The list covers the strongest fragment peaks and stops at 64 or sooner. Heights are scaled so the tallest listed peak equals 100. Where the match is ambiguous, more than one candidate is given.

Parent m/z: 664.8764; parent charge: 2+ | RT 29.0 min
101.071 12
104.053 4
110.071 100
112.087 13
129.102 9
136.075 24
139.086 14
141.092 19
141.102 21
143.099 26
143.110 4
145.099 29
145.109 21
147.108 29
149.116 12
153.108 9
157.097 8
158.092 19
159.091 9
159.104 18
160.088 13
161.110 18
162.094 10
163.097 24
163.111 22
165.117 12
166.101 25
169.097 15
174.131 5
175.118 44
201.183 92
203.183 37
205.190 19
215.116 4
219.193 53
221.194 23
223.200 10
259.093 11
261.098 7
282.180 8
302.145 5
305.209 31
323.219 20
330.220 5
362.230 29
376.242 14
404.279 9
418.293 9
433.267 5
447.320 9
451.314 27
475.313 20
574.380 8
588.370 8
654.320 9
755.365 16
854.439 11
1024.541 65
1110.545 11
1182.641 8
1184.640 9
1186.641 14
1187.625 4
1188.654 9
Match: [iTRAQ8plex]-GLVTSTFSGR
Probability: 0.90
Also possible: none in contention
Calculated monoisotopic mass: 1327.7403 Da
Backbone bonds with an ion: 5 of 9
Protein match: Kringle domain-containing protein (PCOR1329_LOCUS58800, A0ABN9VN80)
Neutral mass: 1327.738 Da
Residues the ladder does not order: S5-G9
Fragment ions:
112.087 → imm. R-NH3
158.092 → y1-NH3
175.118 → y1
215.116 → y2-NH3
302.145 → y3-NH3
305.209 → intact tag
362.230 → b1
447.320 → a2
475.313 → b2
574.380 → b3
654.320 → y6
755.365 → y7
854.439 → y8

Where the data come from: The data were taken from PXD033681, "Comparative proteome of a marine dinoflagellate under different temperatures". In terms of species, the sample is from Prorocentrum donghaiense. Sample conditions: material: cells; medium: K medium in filtered seawater (30 psu); itraq mix: 19, 22, 25 and 28 °C, two biological replicates each. Proteolysis was carried out with trypsin. The instrument was Q Exactive, and the fragmentation method was HCD.